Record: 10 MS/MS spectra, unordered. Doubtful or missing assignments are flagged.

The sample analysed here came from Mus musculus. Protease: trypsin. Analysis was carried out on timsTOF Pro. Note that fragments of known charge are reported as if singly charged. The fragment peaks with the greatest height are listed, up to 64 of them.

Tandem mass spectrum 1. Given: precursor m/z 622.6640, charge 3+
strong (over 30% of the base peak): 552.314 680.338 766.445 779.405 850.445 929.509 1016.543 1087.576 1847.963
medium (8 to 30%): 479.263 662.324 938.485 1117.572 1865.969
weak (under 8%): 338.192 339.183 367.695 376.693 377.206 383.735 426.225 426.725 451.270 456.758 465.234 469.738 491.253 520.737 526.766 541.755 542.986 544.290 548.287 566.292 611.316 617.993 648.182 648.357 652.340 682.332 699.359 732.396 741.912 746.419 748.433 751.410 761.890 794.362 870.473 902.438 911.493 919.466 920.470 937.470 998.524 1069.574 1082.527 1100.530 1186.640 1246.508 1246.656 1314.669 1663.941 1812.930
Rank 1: HLDLSNVASYK(+86.04)TIYR
Confidence: fairly high
Backbone bonds with an ion: 9 of 14
Protein match: Protein kinase C and casein kinase substrate in neurons protein 2 (Pacsin2, Q9WVE8)
Location: 254-268
Taxon: Mus musculus
Order not shown by the fragments: H1-L4, I13-R15
Fragment ions: y3 at 451.270 | y4 at 552.314 | y5 at 766.445 | y6 at 929.509 | y7 at 1016.543 | y8 at 1087.576 | y8^2 at 544.290 | y9 at 1186.640 | b4 at 479.263 | b5 at 566.292 | b6 at 680.338 | b7 at 779.405 | b8 at 850.445 | b9 at 937.470 | b10 at 1100.530 | b11 at 1314.669 | y5-H2O at 748.433 | y6-H2O at 911.493 | y7-H2O at 998.524 | y8-H2O at 1069.574 | y12-H2O^2 at 741.912 | b5-H2O at 548.287 | b6-H2O at 662.324 | b9-H2O at 919.466 | b10-H2O at 1082.527 | b12-H2O^2 at 699.359 | a6 at 652.340 | a7 at 751.410 | prec at 1865.969 | int. SYK(+86.04) at 465.234

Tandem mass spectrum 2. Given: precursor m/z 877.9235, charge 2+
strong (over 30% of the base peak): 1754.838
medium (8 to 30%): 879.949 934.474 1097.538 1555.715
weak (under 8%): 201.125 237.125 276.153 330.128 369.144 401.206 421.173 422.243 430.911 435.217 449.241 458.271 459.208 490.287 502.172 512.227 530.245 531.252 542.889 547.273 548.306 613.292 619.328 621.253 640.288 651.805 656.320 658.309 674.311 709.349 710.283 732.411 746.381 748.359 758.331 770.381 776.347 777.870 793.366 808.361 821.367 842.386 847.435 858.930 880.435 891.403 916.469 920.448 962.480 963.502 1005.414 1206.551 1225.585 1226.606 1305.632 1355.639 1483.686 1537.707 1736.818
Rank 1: SIAEEQYSDLEK(+86.04)EK
Confidence: fairly high
Backbone bonds with an ion: 11 of 13
Protein match: Rho-associated protein kinase 2 (Rock2, P70336)
Location: 930-943
Taxon: Mus musculus
Order not shown by the fragments: S1-I2, E13-K14
Fragment ions: y2 at 276.153 | y3 at 490.287 | y4 at 619.328 | y5 at 732.411 | y6 at 847.435 | y7 at 934.474 | y8 at 1097.538 | y9 at 1225.585 | y9^2 at 613.292 | y11 at 1483.686 | y12^2 at 777.870 | b2 at 201.125 | b4 at 401.206 | b5 at 530.245 | b6 at 658.309 | b7 at 821.367 | y7-H2O at 916.469 | y12-NH3 at 1537.707 | b5-H2O at 512.227 | b6-H2O at 640.288 | b9-H2O at 1005.414 | prec at 1754.838 | int. AEE at 330.128 | int. EQY at 421.173

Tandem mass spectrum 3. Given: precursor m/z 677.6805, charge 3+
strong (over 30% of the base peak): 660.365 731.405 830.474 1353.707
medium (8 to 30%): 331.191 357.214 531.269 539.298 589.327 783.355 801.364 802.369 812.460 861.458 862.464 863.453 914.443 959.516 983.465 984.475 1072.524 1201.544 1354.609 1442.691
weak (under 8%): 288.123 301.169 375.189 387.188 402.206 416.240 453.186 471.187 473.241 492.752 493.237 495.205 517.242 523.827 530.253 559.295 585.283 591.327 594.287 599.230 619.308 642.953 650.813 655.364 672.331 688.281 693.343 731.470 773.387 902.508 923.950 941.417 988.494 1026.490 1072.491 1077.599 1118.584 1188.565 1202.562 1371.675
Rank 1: LAETQEEISAEVAAK(+86.04)AER
Confidence: fairly high
Backbone bonds with an ion: 9 of 17
Protein match: Putative RNA-binding protein Luc7-like 2 (Luc7l2, Q7TNC4)
Location: 108-125
Taxon: Mus musculus
Order not shown by the fragments: L1-A2, E3-E6, S9-A10, K15-R18
Fragment ions: y4 at 589.327 | y5 at 660.365 | y6 at 731.405 | y7 at 830.474 | y8 at 959.516 | y10^2 at 559.295 | y16^2 at 923.950 | b6 at 672.331 | b7 at 801.364 | b8 at 914.443 | b10 at 1072.524 | b11 at 1201.544 | b13 at 1371.675 | b14 at 1442.691 | y7-H2O at 812.460 | b7-H2O at 783.355 | b9-H2O at 983.465 | int. AAK(+86.04) at 357.214 | int. SAEV at 387.188 | b7 13C at 802.369

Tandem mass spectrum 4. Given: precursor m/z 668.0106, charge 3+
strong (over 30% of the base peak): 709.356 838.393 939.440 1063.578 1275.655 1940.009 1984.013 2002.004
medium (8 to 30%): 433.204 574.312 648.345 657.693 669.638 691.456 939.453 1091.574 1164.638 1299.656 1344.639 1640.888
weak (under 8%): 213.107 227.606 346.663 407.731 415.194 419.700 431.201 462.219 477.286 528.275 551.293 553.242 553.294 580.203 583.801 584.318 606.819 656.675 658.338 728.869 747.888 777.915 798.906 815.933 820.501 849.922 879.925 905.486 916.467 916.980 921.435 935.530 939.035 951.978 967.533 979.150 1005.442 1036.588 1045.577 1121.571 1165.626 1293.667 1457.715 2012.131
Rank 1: ILHLK(+86.04)EDQTEYLEER
Confidence: fairly high
Backbone bonds with an ion: 7 of 14
Order not shown by the fragments: I1-K5, D7-Q8, E13-R15
Fragment ions: y3 at 433.204 | y5 at 709.356 | y6 at 838.393 | y6^2 at 419.700 | y7 at 939.440 | b5 at 691.456 | b6 at 820.501 | b8 at 1063.578 | b10 at 1293.667 | b11^2 at 728.869 | y3-H2O at 415.194 | y4-H2O at 528.275 | y5-NH3^2 at 346.663 | y7-H2O at 921.435 | b8-H2O at 1045.577 | b10-H2O at 1275.655 | prec at 2002.004

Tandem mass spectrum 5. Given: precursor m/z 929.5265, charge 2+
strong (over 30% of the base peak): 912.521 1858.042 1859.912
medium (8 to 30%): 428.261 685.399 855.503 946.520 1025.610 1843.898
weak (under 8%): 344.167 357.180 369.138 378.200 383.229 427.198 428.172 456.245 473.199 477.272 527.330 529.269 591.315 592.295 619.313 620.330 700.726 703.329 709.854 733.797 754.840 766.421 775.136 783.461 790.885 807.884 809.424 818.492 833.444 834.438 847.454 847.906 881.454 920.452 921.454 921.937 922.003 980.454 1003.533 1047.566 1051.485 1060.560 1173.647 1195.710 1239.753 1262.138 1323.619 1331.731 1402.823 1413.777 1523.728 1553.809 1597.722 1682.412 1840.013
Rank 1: LQDVYK(+86.04)IGGIGTVPVGR
Confidence: fairly high
Backbone bonds with an ion: 10 of 16
Order not shown by the fragments: L1-D3, G11-T12, P14-R17
Fragment ions: y4 at 428.261 | y5 at 527.330 | y7 at 685.399 | y9 at 855.503 | y10 at 912.521 | y11 at 1025.610 | y12 at 1239.753 | y13 at 1402.823 | b3 at 357.180 | b4 at 456.245 | b5 at 619.313 | b6 at 833.444 | b7 at 946.520 | b8 at 1003.533 | b9 at 1060.560 | b10 at 1173.647 | b12 at 1331.731 | b13-NH3 at 1413.777 | a5 at 591.315 | prec at 1858.042 | int. VYK(+86.04) at 477.272 | int. DVYK(+86.04) at 592.295

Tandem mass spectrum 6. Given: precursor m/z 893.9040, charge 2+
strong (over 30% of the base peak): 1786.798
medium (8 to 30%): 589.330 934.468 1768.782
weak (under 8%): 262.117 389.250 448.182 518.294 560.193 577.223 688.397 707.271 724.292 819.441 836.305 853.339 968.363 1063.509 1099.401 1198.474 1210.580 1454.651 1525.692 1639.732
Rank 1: FNADEFEDMVAEK(+86.04)R
Confidence: fairly high
Backbone bonds with an ion: 12 of 13
Order not shown by the fragments: K13-R14
Fragment ions: y2 at 389.250 | y3 at 518.294 | y4 at 589.330 | y5 at 688.397 | y6 at 819.441 | y7 at 934.468 | y8 at 1063.509 | y9 at 1210.580 | y11 at 1454.651 | y12 at 1525.692 | y13 at 1639.732 | b2 at 262.117 | b4 at 448.182 | b5 at 577.223 | b6 at 724.292 | b7 at 853.339 | b8 at 968.363 | b9 at 1099.401 | b10 at 1198.474 | b5-NH3 at 560.193 | b6-NH3 at 707.271 | b7-NH3 at 836.305 | prec at 1786.798

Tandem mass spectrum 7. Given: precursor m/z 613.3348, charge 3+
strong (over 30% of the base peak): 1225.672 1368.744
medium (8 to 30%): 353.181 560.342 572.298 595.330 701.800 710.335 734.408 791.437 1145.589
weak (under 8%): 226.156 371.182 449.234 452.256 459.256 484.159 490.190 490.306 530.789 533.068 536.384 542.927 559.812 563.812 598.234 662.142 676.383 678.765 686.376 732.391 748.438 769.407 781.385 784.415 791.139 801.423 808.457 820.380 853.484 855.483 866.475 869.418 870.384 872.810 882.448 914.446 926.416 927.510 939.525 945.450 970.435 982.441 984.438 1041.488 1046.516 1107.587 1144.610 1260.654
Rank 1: EQIVPKPEEEVAQKK(+86.04)
Confidence: very low
Also possible: EQIVPKPEEEVAQK(+86.04)K, very low
Fragment ions for the leading candidate: y4 at 560.342 | y7^2 at 459.256 | y9^2 at 572.298 | y11 at 1368.744 | y12^2 at 734.408 | b3-H2O at 353.181 | b4-H2O at 452.256 | b11-H2O at 1260.654 | int. PKPEEE at 710.335

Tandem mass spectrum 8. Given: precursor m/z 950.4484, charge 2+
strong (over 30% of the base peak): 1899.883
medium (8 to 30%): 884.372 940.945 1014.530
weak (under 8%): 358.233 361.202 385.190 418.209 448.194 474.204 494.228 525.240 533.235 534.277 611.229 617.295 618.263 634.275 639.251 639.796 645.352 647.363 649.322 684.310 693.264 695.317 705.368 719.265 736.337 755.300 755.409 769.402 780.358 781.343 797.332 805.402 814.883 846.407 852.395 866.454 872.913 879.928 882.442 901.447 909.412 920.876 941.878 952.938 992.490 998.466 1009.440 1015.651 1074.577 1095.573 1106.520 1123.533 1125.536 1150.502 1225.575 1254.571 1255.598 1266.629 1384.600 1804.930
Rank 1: GVVFNEMK(+86.04)GAFTDNER
Confidence: low
Fragment ions: y3 at 418.209 | y4 at 533.235 | y5 at 634.275 | y6 at 781.343 | y7 at 852.395 | y8 at 909.412 | y9 at 1123.533 | y10 at 1254.571 | b11 at 1266.629 | y9-NH3 at 1106.520

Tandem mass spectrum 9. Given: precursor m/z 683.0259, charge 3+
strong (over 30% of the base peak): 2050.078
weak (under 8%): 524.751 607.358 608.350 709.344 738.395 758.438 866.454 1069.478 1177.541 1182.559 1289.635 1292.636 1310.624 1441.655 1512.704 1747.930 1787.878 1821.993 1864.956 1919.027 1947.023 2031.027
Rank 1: ALKDEEK(+86.04)M(+15.99)ELQEIQLK
Confidence: very low
Also possible: ALK(+86.04)DEEKM(+15.99)ELQEIQLK, very low
Fragment ions for the leading candidate: y6 at 758.438 | b10 at 1289.635 | b11^2 at 709.344 | b14 at 1787.878

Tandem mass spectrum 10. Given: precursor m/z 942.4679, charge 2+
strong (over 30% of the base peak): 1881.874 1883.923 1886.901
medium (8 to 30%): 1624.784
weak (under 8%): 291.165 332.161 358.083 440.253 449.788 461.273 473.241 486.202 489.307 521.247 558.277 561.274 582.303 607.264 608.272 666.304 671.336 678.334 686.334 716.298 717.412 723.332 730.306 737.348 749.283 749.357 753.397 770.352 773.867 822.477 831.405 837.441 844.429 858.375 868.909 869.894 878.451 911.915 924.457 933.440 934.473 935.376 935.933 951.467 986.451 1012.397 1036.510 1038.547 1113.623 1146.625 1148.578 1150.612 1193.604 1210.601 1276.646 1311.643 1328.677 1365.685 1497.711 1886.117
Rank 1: FIMESGAK(+86.04)GC(+57.02)EVVVSGK
Confidence: low
Fragment ions: y3 at 291.165 | y5 at 489.307 | y7 at 717.412 | y9 at 934.473 | y10 at 1148.578 | y12 at 1276.646 | b4 at 521.247 | b5 at 608.272 | b8-NH3 at 933.440 | prec at 1883.923